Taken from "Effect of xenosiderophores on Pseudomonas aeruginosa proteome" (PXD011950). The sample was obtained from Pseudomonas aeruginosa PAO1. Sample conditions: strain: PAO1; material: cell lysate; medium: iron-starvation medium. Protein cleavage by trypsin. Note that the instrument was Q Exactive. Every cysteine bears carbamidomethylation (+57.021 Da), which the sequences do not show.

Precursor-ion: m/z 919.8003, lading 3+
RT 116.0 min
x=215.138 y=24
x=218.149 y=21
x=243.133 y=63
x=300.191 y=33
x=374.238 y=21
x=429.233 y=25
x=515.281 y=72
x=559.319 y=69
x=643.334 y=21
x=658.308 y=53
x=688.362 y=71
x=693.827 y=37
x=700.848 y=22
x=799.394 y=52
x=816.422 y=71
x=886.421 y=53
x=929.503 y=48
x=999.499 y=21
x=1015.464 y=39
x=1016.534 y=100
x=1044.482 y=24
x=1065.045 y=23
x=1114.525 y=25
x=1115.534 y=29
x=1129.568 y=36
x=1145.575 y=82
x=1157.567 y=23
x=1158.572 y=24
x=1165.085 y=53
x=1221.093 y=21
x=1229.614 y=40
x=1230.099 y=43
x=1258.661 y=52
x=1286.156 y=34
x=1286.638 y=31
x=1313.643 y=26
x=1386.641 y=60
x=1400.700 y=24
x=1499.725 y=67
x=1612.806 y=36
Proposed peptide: SVLEAENSAEREALLESLQEGQQVK (0.99)
Chemical formula: C115H193N33O45
Monoisotopic mass: 2756.3828 Da
Precursor error: -1.4 ppm
Backbone bonds with an ion: 15 of 24
Protein: Small ribosomal subunit protein bS1 (rpsA, Q9HZ71)
Location: 172-196
Precursor neutral mass: 2756.379 Da
Annotated peaks:
int. LE-CO 215.138
int. LE 243.133
b3 300.191
y3 374.238
b4 429.233
y5 559.319
b12++ 658.308
y6 688.362
b13++ 693.827
y7-NH3 799.394
y7 816.422
y8 929.503
y9-NH3 999.499
y9 1016.534
y19++ 1065.045
y20++ 1129.568
y10 1145.575
y21++ 1165.085
y22-NH3++ 1221.093
y22++ 1229.614
y11 1258.661
y23++ 1286.156
b13 1386.641
b14 1499.725
b15 1612.806